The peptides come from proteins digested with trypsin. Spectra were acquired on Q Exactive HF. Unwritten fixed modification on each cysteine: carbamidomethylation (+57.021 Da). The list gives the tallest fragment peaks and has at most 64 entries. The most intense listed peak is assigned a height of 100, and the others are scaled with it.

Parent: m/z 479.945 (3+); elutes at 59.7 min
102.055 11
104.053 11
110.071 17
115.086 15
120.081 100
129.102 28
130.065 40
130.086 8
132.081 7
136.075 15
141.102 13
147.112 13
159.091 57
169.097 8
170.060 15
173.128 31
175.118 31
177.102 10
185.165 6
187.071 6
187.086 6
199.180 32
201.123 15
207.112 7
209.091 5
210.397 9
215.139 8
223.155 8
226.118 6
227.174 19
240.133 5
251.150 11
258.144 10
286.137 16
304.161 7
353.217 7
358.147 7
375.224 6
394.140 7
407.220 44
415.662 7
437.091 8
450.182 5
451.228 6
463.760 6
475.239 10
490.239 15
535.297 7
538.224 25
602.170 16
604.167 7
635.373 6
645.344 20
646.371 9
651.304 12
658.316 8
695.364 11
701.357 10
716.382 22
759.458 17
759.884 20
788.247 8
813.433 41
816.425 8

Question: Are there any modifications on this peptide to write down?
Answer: No, none.

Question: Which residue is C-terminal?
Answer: It is arginine (R).

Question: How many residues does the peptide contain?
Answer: 13 residues in total.

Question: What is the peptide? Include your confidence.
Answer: GDLIILPAGIYHR
Confidence: confident
Other possibilities: none

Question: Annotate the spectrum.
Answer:
| m/z | ion |
|---|---|
| 407.220 | y7²⁺ |
| 813.433 | y7 |
| 175.118 | y1 |
| 716.382 | y6 |
| 645.344 | y5 |
| 110.071 | immonium H |
| 286.137 | b3 |
| 136.075 | immonium Y |
| 475.239 | y3 |
| 258.144 | a3 |
| 226.118 | int(PAG) |
| 463.760 | y8²⁺ |

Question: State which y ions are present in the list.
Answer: y1, y3, y5, y6, y7 and y8.

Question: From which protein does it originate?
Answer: Acireductone dioxygenase (LOC116304684, A0A6P8IW85, Actinia tenebrosa), residues 122 to 134.

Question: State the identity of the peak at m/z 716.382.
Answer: The signal at m/z 716.382 is annotated y6: the last 6 residues (AGIYHR), charge 1+.